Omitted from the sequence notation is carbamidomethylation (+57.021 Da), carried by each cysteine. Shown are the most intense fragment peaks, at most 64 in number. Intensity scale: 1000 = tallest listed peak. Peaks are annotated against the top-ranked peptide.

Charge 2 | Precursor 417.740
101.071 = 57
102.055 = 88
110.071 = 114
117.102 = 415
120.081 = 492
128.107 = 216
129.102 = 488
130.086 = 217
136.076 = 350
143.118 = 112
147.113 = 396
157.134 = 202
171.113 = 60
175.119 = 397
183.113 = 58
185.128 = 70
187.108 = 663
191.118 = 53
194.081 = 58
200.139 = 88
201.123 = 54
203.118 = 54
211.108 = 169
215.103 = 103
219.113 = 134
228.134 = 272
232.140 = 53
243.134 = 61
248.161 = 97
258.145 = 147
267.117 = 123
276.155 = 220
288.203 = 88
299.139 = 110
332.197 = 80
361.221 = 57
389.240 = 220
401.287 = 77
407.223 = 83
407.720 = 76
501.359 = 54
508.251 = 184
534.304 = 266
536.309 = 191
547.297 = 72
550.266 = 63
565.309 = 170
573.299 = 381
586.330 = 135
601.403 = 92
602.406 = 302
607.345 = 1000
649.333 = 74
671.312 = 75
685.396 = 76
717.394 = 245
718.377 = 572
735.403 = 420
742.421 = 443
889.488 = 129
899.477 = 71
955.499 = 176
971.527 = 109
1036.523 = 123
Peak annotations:
101.071	immonium Q
102.055	immonium E
120.081	immonium F
129.102	y1-H2O
130.086	y1-NH3
147.113	y1
200.139	a2
211.108	b2-NH3
228.134	b2
258.145	y2-H2O
276.155	y2
332.197	internal-AFL
389.240	y3
536.309	y4
607.345	y5
717.394	y6-H2O
718.377	y6-NH3
735.403	y6
Leading candidate: VQAFLEK (prob. 0.99)
PTMs: none
Molecular formula: C39H63N9O11
Bonds covered: 6 of 6

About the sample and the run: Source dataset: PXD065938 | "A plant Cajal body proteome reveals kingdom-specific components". Derived from Nicotiana benthamiana. Digestion: trypsin. The software merged each recognised isotope cluster into one peak at charge 1.